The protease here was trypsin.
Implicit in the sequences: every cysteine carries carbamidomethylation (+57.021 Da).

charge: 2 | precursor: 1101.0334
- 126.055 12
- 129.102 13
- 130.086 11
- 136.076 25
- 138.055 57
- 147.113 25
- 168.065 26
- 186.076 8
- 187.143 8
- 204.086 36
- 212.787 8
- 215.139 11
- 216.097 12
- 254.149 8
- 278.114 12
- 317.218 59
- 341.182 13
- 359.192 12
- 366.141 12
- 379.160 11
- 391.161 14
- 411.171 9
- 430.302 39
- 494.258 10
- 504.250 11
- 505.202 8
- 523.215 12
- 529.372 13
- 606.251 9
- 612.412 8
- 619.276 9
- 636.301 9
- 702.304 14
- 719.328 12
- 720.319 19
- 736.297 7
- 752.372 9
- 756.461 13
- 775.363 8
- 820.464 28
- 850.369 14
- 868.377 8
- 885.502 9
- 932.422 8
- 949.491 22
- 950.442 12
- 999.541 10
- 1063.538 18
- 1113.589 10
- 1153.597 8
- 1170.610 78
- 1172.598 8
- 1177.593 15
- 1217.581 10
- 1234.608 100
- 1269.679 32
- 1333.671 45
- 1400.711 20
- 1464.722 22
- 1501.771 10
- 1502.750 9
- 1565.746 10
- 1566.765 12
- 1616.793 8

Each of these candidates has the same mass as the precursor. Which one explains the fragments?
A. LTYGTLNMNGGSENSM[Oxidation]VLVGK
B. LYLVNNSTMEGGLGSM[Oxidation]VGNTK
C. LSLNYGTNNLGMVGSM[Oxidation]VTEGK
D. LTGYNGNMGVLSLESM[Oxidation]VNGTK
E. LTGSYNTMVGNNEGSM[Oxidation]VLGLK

E, which is LTGSYNTMVGNNEGSM[Oxidation]VLGLK.

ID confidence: high
Interpreted peaks: y1-H2O 129.102, y1-NH3 130.086, imm. Y 136.076, y1 147.113, a2 187.143, b2 215.139, internal-NT 216.097, b3-H2O 254.149, internal-YN 278.114, y3 317.218, b4-H2O 341.182, b4 359.192, internal-YNT 379.160, internal-GSM[Oxidation]V 391.161, y4 430.302, b5-H2O 504.250, y5 529.372, b6-NH3 619.276, b6 636.301, b7-H2O 719.328, b7-NH3 720.319, y8-CH4SO 756.461, y8 820.464, b8-H2O 850.369, b8 868.377, y9-CH4SO 885.502, y9 949.491, b9-NH3 950.442, y10-CH4SO 999.541, y10 1063.538, y11-CH4SO 1113.589, y12-CH4SO 1170.610, y11 1177.593, y12-NH3 1217.581, y12 1234.608, y13-CH4SO 1269.679, y13 1333.671, y14-CH4SO 1400.711, y14 1464.722, y15-CH4SO 1501.771, y15 1565.746